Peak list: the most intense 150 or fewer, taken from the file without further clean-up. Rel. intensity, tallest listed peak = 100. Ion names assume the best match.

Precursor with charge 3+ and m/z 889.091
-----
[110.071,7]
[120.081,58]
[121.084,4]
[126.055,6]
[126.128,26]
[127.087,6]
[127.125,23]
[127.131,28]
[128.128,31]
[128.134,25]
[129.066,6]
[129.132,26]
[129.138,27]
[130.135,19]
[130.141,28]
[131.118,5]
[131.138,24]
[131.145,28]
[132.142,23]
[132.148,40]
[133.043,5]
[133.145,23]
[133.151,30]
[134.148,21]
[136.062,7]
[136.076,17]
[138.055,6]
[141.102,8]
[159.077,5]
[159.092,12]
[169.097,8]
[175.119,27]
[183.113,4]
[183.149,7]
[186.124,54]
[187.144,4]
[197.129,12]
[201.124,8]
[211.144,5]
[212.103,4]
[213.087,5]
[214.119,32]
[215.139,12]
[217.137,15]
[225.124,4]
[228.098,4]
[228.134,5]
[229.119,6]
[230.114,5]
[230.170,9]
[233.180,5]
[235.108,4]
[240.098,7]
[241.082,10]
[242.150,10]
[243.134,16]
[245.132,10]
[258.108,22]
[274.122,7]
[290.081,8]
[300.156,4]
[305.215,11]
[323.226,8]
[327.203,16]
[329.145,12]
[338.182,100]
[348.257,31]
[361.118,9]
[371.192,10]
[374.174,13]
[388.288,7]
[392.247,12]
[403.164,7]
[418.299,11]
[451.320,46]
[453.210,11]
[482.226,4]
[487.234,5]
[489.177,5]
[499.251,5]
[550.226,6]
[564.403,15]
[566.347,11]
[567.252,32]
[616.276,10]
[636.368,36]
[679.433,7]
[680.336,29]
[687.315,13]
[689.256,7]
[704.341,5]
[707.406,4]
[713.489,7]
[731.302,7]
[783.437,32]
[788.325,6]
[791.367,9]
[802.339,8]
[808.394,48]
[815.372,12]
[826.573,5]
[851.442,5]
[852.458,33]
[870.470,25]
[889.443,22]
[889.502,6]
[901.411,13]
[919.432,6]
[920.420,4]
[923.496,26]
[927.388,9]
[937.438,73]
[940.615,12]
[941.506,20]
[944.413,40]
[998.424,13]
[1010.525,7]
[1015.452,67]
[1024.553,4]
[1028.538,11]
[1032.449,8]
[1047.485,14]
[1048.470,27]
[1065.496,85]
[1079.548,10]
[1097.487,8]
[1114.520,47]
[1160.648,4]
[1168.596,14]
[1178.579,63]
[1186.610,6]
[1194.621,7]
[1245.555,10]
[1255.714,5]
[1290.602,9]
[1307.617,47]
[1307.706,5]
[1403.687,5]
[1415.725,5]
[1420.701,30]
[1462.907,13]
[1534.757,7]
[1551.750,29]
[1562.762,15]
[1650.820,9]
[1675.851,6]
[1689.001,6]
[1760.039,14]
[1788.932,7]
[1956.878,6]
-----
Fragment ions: 175.119: y1; 338.182: y2; 453.210: y3; 567.252: y4; 680.336: y5; 808.394: y6; 937.438: y7; 1065.496: y8; 1178.579: y9; 1307.617: y10; 1420.701: y11; 1551.750: y12; 1650.820: y13; 214.119: b2; 327.203: b3; 487.234: b4; 616.276: b5; 687.315: b6; 815.372: b7; 944.413: b8; 1015.452: b9; 1114.520: b10; 1245.555: b11; 550.226: y4-NH3; 791.367: y6-NH3; 919.432: y7-H2O; 920.420: y7-NH3; 1047.485: y8-H2O; 1048.470: y8-NH3; 1290.602: y10-NH3; 1403.687: y11-NH3; 927.388: b8-NH3; 998.424: b9-NH3; 1097.487: b10-NH3; 186.124: a2; 215.139: LE-CO internal; 217.137: ML-CO internal; 225.124: LE-H2O internal; 228.134: IN internal; 230.114: QE-CO internal; 240.098: QE-H2O internal; 242.150: IQ internal; 243.134: LE internal; 245.132: ML internal; 258.108: QE internal; 274.122: LC[Carbamidomethyl] internal; 290.081: C[Carbamidomethyl]E internal; 300.156: EAV internal; 329.145: EAQ internal; 361.118: C[Carbamidomethyl]EA internal; 371.192: EIQ internal; 374.174: MLE internal; 403.164: LC[Carbamidomethyl]E internal; 489.177: C[Carbamidomethyl]EAQ internal; 499.251: IQEQ internal; 133.043: C(cam) immonium; 136.076: Y immonium; 126.128: reporter ion; 127.125: reporter ion; 127.131: reporter ion; 128.128: reporter ion; 128.134: reporter ion; 129.132: reporter ion; 129.138: reporter ion; 130.135: reporter ion; 130.141: reporter ion; 131.138: reporter ion; 131.145: reporter ion; 132.142: reporter ion; 132.148: reporter ion; 133.145: reporter ion; 133.151: reporter ion; 134.148: reporter ion
Interpretation: NVLC[Carbamidomethyl]EAQEAVMLEIQEQINDYR (near certain)
Formula: C112H181N31O40S2 | Monoisotopic mass: 2664.2524 Da | Share of listed intensity explained: 66% | Bonds covered: 20 of 21 | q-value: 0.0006 | Source protein: Rho guanine nucleotide exchange factor 11 (Arhgef11, Q9ES67)

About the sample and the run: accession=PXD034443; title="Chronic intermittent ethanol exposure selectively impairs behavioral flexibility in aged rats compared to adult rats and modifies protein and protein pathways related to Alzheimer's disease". organism=Rattus norvegicus. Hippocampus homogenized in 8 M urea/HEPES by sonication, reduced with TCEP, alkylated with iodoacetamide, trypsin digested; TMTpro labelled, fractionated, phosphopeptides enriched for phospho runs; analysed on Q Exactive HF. The sample: material: hippocampus; time: young adult (8 weeks old at start); tmt mix: ethanol gavage and water gavage rats; fraction: 12. enzyme=trypsin. Spectra were acquired on Q Exactive HF.